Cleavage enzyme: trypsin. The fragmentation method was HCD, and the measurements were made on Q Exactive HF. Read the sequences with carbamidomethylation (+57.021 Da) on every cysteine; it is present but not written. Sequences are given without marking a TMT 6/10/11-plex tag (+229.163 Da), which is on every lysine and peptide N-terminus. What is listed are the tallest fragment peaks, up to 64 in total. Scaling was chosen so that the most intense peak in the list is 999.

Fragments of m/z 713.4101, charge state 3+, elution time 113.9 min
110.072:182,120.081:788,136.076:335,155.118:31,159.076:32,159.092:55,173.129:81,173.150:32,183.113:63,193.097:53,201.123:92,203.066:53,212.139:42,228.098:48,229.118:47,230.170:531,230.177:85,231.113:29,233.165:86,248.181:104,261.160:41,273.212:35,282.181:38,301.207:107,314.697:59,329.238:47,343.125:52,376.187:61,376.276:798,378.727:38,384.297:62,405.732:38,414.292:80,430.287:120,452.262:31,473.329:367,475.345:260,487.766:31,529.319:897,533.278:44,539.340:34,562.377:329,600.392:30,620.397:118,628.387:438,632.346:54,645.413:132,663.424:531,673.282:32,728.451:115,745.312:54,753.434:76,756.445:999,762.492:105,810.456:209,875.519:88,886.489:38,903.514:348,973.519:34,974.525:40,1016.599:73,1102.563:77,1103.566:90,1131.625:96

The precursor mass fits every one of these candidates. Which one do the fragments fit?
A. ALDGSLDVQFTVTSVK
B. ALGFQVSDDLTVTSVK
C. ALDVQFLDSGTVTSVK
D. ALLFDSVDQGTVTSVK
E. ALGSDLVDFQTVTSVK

Option: C; peptide: ALDVQFLDSGTVTSVK. Number of matched b and y ions: 8 for A, 7 for B, 13 for C, 7 for D and 7 for E.

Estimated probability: 99%
Fragment matches: {"b(5)": 756.445, "b(3)": 529.319, "y(1)": 376.276, "imm. F": 120.081, "tag ion": 230.170, "y(4)": 663.424, "b(4)": 628.387, "b(6)": 903.514, "y(3)": 562.377, "y(2)": 475.345, "y(4)-H2O": 645.413, "a(5)": 728.451, "b(1)": 301.207, "y(5)": 762.492, "b(8)": 1131.625, "internal TV": 201.123, "a(6)": 875.519, "internal FL-CO": 233.165, "internal TV-CO": 173.129, "b(2)": 414.292, "b(7)": 1016.599, "internal TV-H2O": 183.113, "internal FLD": 376.187, "internal DS": 203.066, "internal LD": 229.118, "internal FL": 261.160, "b(6)-NH3": 886.489, "a(1)": 273.212, "internal GT": 159.076, "a(4)": 600.392}